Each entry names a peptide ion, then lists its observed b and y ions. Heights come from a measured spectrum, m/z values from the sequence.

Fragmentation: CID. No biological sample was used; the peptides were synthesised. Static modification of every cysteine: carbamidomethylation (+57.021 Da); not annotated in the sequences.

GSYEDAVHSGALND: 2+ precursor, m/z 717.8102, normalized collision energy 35
248.088 ... 22 <y2>
308.124 ... 2 <b3>
361.172 ... 18 <y3>
430.183 ... 2 <b8²⁺>
432.209 ... 5 <y4>
437.167 ... 7 <b4>
442.217 ... 1 <y9²⁺>
473.699 ... 4 <b9²⁺>
489.230 ... 8 <y5>
499.731 ... 2 <y10²⁺>
502.209 ... 2 <b10²⁺>
537.728 ... 6 <b11²⁺>
552.194 ... 15 <b5>
564.252 ... 2 <y11²⁺>
576.262 ... 20 <y6>
594.270 ... 36 <b12²⁺>
623.231 ... 17 <b6>
645.784 ... 18 <y12²⁺>
651.291 ... 100 <b13²⁺>
689.299 ... 16 <y13²⁺>
713.321 ... 2 <y7>
722.299 ... 4 <b7>
812.390 ... 24 <y8>
859.358 ... 27 <b8>
883.427 ... 18 <y9>
946.390 ... 9 <b9>
998.454 ... 28 <y10>
1003.412 ... 14 <b10>
1074.449 ... 67 <b11>
1127.496 ... 16 <y11>
1187.533 ... 98 <b12>
1290.560 ... 2 <y12>

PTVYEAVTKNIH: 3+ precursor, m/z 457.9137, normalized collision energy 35
156.077 ... 15 <y1>
199.108 ... 17 <b2>
256.153 ... 21 <y4²⁺>
269.161 ... 4 <y2>
298.176 ... 8 <b3>
306.677 ... 13 <y5²⁺>
356.211 ... 15 <y6²⁺>
383.204 ... 25 <y3>
391.730 ... 60 <y7²⁺>
495.269 ... 6 <b9²⁺>
511.299 ... 19 <y4>
537.783 ... 46 <y9²⁺>
552.290 ... 17 <b10²⁺>
587.317 ... 100 <y10²⁺>
590.282 ... 12 <b5>
608.832 ... 8 <b11²⁺>
612.346 ... 71 <y5>
637.841 ... 58 <y11²⁺>
661.319 ... 15 <b6>
711.415 ... 12 <y6>
760.388 ... 4 <b7>
782.452 ... 10 <y7>
911.495 ... 4 <y8>
1103.573 ... 2 <b10>

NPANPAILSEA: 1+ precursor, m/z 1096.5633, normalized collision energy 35
397.183 ... 8 <b4>
532.298 ... 2 <y5>
565.273 ... 8 <b6>
678.357 ... 58 <b7>
700.388 ... 64 <y7>
791.441 ... 100 <b8>
814.430 ... 20 <y8>
878.473 ... 42 <b9>
885.468 ... 3 <y9>
982.520 ... 28 <y10>
1007.516 ... 98 <b10>

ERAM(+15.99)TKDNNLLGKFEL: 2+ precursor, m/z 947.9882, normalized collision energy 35
536.308 ... 8 <y4>
593.329 ... 29 <y5>
605.271 ... 4 <b5>
651.827 ... 8 <b11²⁺>
706.413 ... 12 <y6>
733.366 ... 12 <b6>
744.385 ... 58 <b13²⁺>
817.920 ... 42 <b14²⁺>
819.497 ... 8 <y7>
848.393 ... 42 <b7>
882.441 ... 100 <b15²⁺>
883.467 ... 50 <y15²⁺>
933.540 ... 8 <y8>
1047.583 ... 42 <y9>
1076.479 ... 4 <b9>
1162.610 ... 12 <y10>
1189.563 ... 17 <b10>
1302.647 ... 29 <b11>
1359.669 ... 8 <b12>

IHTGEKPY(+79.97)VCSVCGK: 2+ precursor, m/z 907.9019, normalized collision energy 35
352.198 ... 8 <b3>
364.165 ... 15 <y3>
409.219 ... 2 <b4>
463.233 ... 4 <y4>
503.723 ... 1 <b8²⁺>
538.262 ... 17 <b5>
550.265 ... 5 <y5>
553.258 ... 4 <b9²⁺>
575.227 ... 3 <y9²⁺>
633.273 ... 3 <b10²⁺>
639.275 ... 4 <y10²⁺>
666.357 ... 28 <b6>
676.789 ... 4 <b11²⁺>
703.796 ... 6 <y11²⁺>
710.296 ... 16 <y6>
726.323 ... 3 <b12²⁺>
732.307 ... 5 <y12²⁺>
763.410 ... 2 <b7>
782.830 ... 55 <y13²⁺>
806.338 ... 8 <b13²⁺>
809.364 ... 10 <y7>
834.849 ... 7 <b14²⁺>
851.360 ... 16 <y14²⁺>
1006.439 ... 3 <b8>
1052.394 ... 5 <y8>
1105.508 ... 14 <b9>
1149.447 ... 100 <y9>
1265.538 ... 3 <b10>
1277.542 ... 22 <y10>
1352.570 ... 3 <b11>
1406.584 ... 1 <y11>
1451.639 ... 15 <b12>
1463.606 ... 12 <y12>
1564.654 ... 14 <y13>
1611.670 ... 4 <b13>

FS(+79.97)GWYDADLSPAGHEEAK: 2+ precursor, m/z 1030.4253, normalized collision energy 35
347.193 ... 2 <y3>
476.235 ... 7 <y4>
558.175 ... 4 <b4>
612.796 ... 2 <y12²⁺>
613.294 ... 6 <y5>
670.315 ... 12 <y6>
721.238 ... 6 <b5>
741.353 ... 3 <y7>
751.842 ... 5 <y14²⁺>
836.265 ... 16 <b6>
838.405 ... 100 <y8>
844.881 ... 8 <y15²⁺>
857.333 ... 3 <b15²⁺>
873.392 ... 72 <y16²⁺>
907.302 ... 18 <b7>
921.854 ... 40 <b16²⁺>
925.437 ... 98 <y9>
956.891 ... 6 <y17²⁺>
1038.521 ... 55 <y10>
1135.413 ... 6 <b9>
1153.548 ... 25 <y11>
1222.445 ... 5 <b10>
1224.585 ... 53 <y12>
1339.612 ... 19 <y13>
1390.535 ... 1 <b12>
1447.557 ... 1 <b13>
1502.676 ... 10 <y14>
1584.615 ... 3 <b14>
1713.658 ... 2 <b15>
1745.777 ... 9 <y16>
1842.701 ... 5 <b16>
1913.738 ... 3 <b17>

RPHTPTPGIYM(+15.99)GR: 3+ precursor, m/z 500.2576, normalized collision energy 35
175.119 ... 2 <y1>
254.161 ... 26 <b2>
271.623 ... 3 <y4²⁺>
328.165 ... 3 <y5²⁺>
345.688 ... 12 <b6²⁺>
379.176 ... 3 <y3>
391.220 ... 3 <b3>
405.202 ... 100 <y7²⁺>
422.725 ... 7 <b8²⁺>
455.726 ... 2 <y8²⁺>
479.267 ... 23 <b9²⁺>
492.268 ... 20 <b4>
542.239 ... 16 <y4>
554.776 ... 3 <y10²⁺>
560.799 ... 3 <b10²⁺>
623.306 ... 16 <y11²⁺>
634.316 ... 3 <b11²⁺>
655.323 ... 4 <y5>
662.827 ... 1 <b12²⁺>
690.368 ... 31 <b6>
712.345 ... 9 <y6>
809.397 ... 21 <y7>
844.442 ... 2 <b8>
1007.498 ... 2 <y9>

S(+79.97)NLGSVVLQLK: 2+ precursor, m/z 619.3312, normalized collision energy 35
260.197 ... 20 <y2>
282.049 ... 10 <b2>
388.255 ... 32 <y3>
395.133 ... 35 <b3>
452.154 ... 9 <b4>
478.811 ... 10 <y9²⁺>
501.340 ... 65 <y4>
539.186 ... 6 <b5>
600.408 ... 61 <y5>
638.255 ... 2 <b6>
699.476 ... 34 <y6>
737.323 ... 7 <b7>
786.508 ... 30 <y7>
843.530 ... 100 <y8>
850.407 ... 4 <b8>
956.614 ... 11 <y9>
978.466 ... 8 <b9>
1091.550 ... 6 <b10>

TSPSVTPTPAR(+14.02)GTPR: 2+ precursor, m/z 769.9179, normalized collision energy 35
272.172 ... 9 <y2>
286.140 ... 2 <b3>
373.219 ... 8 <y3>
384.727 ... 2 <y7²⁺>
430.241 ... 23 <y4>
435.251 ... 2 <y8²⁺>
472.240 ... 5 <b5>
483.778 ... 20 <y9²⁺>
534.301 ... 10 <y10²⁺>
555.301 ... 7 <b11²⁺>
573.288 ... 3 <b6>
583.812 ... 12 <b12²⁺>
600.358 ... 11 <y5>
627.352 ... 4 <y12²⁺>
634.336 ... 3 <b13²⁺>
670.341 ... 4 <b7>
671.395 ... 3 <y6>
675.878 ... 100 <y13²⁺>
682.862 ... 3 <b14²⁺>
719.394 ... 24 <y14²⁺>
869.495 ... 3 <y8>
939.478 ... 5 <b10>
966.548 ... 28 <y9>
1067.596 ... 17 <y10>
1109.595 ... 16 <b11>
1166.664 ... 6 <y11>
1253.696 ... 2 <y12>
1267.664 ... 15 <b13>
1350.749 ... 2 <y13>
1364.717 ... 5 <b14>

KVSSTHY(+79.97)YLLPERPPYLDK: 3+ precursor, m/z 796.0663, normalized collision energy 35
262.140 ... 5 <y2>
315.203 ... 3 <b3>
375.224 ... 5 <y3>
402.235 ... 3 <b4>
442.189 ... 9 <b7²⁺>
444.751 ... 13 <y7²⁺>
503.282 ... 5 <b5>
523.721 ... 16 <b8²⁺>
538.287 ... 2 <y4>
557.798 ... 100 <y9²⁺>
580.263 ... 46 <b9²⁺>
614.340 ... 29 <y10²⁺>
635.340 ... 1 <y5>
636.805 ... 27 <b10²⁺>
640.341 ... 7 <b6>
670.882 ... 7 <y11²⁺>
685.331 ... 1 <b11²⁺>
732.393 ... 29 <y6>
749.853 ... 4 <b12²⁺>
752.414 ... 19 <y12²⁺>
827.903 ... 13 <b13²⁺>
873.929 ... 3 <y13²⁺>
883.371 ... 5 <b7>
888.494 ... 8 <y7>
924.956 ... 3 <b15²⁺>
942.458 ... 13 <y14²⁺>
992.982 ... 11 <y15²⁺>
1006.487 ... 15 <b16²⁺>
1017.536 ... 4 <y8>
1036.498 ... 17 <y16²⁺>
1046.434 ... 13 <b8>
1063.030 ... 23 <b17²⁺>
1080.014 ... 42 <y17²⁺>
1114.589 ... 97 <y9>
1120.543 ... 52 <b18²⁺>
1129.548 ... 20 <y18²⁺>
1159.518 ... 9 <b9>
1227.673 ... 10 <y10>
1272.602 ... 33 <b10>
1340.757 ... 5 <y11>
1498.698 ... 1 <b12>
1503.821 ... 3 <y12>

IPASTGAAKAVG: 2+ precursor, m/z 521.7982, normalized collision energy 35
175.108 ... 3 <y2>
211.144 ... 9 <b2>
246.145 ... 2 <y3>
282.181 ... 7 <b3>
369.213 ... 12 <b4>
374.240 ... 4 <y4>
381.211 ... 1 <y9²⁺>
399.229 ... 7 <b9²⁺>
416.730 ... 3 <y10²⁺>
434.748 ... 31 <b10²⁺>
445.277 ... 6 <y5>
465.256 ... 100 <y11²⁺>
470.261 ... 63 <b5>
484.282 ... 25 <b11²⁺>
527.282 ... 1 <b6>
573.336 ... 24 <y7>
598.320 ... 5 <b7>
669.357 ... 13 <b8>
674.383 ... 13 <y8>
761.415 ... 25 <y9>
797.452 ... 18 <b9>
832.452 ... 26 <y10>
868.489 ... 17 <b10>
929.505 ... 10 <y11>